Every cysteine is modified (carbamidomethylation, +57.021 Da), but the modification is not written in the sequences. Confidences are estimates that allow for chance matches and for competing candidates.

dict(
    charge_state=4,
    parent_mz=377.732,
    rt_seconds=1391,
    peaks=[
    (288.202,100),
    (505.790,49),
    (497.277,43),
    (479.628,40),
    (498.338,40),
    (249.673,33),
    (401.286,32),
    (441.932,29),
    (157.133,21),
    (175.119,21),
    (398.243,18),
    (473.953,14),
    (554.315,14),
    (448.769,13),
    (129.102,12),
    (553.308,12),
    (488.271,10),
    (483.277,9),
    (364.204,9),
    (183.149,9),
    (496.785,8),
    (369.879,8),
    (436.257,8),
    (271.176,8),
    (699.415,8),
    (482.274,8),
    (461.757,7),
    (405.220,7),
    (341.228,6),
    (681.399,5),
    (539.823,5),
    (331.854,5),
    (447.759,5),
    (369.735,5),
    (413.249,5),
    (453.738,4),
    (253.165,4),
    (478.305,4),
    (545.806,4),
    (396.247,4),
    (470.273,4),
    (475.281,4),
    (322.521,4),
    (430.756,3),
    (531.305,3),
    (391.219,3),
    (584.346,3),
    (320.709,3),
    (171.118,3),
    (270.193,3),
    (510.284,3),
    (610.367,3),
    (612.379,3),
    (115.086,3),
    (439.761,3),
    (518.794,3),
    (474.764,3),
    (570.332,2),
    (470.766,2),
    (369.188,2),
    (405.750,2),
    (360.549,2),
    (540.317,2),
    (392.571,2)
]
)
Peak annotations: 175.119: y(1), 288.202: y(2), 401.286: y(3), 498.338: y(4), 249.673: y(4)²⁺, 612.379: y(5), 699.415: y(6), 478.305: y(8)²⁺, 584.346: y(10)²⁺, 441.932: y(11)³⁺, 479.628: y(12)³⁺, 341.228: b(3), 171.118: b(3)²⁺, 553.308: b(5), 681.399: b(6), 448.769: b(8)²⁺, 505.790: b(9)²⁺, 554.315: b(10)²⁺, 369.879: b(10)³⁺, 270.193: y(2)-H2O, 271.176: y(2)-NH3, 396.247: b(7)-H2O²⁺, 439.761: b(8)-H2O²⁺, 496.785: b(9)-H2O²⁺, 497.277: b(9)-NH3²⁺, 545.806: b(10)-NH3²⁺, 157.133: a(2), 369.188: internal-RPD, 482.274: internal-IRPD
Suggested sequence: AIRPDKKSNPIIR
Posterior probability: 0.99
Could also be: none
PTMs: none
Molecular formula: C66H118N22O18
Calculated mass: 1506.8994 Da
Neutral mass: 1506.899 Da
Residues whose order the peaks leave open: P4-D5

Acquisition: Sample origin: Homo sapiens. Fragmentation method: HCD.